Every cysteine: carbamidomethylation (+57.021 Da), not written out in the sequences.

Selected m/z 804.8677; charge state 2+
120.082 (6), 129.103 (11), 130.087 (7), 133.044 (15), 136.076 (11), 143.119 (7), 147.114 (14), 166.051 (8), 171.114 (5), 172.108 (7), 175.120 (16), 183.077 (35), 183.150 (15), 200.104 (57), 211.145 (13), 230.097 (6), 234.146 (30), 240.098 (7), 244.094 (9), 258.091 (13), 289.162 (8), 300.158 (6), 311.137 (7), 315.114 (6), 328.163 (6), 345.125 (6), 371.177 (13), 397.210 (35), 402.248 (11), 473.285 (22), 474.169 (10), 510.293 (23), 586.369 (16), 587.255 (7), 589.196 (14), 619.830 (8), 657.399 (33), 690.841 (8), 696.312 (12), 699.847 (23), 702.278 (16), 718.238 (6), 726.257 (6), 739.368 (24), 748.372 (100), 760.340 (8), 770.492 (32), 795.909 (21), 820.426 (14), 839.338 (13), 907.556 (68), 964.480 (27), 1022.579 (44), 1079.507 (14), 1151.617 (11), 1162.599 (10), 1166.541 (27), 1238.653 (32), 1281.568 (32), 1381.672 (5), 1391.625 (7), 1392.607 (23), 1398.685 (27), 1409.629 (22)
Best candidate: AQQDSDGSYFLYSK
Conf.: confident, 99%
Could also be: none close
PTMs: none
Formula: C71H101N17O26
Intensity explained: 39%
Bonds covered: 11 of 13
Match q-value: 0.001
Measured neutral mass: 1607.721 Da
Order not shown by the fragments: A1-Q2, Y9-F10
Assigned peaks:
  147.114 y1
  234.146 y2
  397.210 y3
  510.293 y4
  820.426 y6
  964.480 y8
  1079.507 y9
  1166.541 y10
  1281.568 y11
  1409.629 y12
  200.104 b2
  328.163 b3
  702.278 b7
  129.103 y1-H2O
  130.087 y1-NH3
  1391.625 y12-H2O
  1392.607 y12-NH3
  696.312 y12-H2O²⁺
  760.340 y13-H2O²⁺
  183.077 b2-NH3
  311.137 b3-NH3
  172.108 a2
  120.082 imm F
  136.076 imm Y

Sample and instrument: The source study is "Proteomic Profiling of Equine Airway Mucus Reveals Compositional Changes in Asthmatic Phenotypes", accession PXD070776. The origin of the sample is Equus caballus. The protease here was trypsin. Mass spectrometer: Q Exactive HF. Fragmentation method: HCD.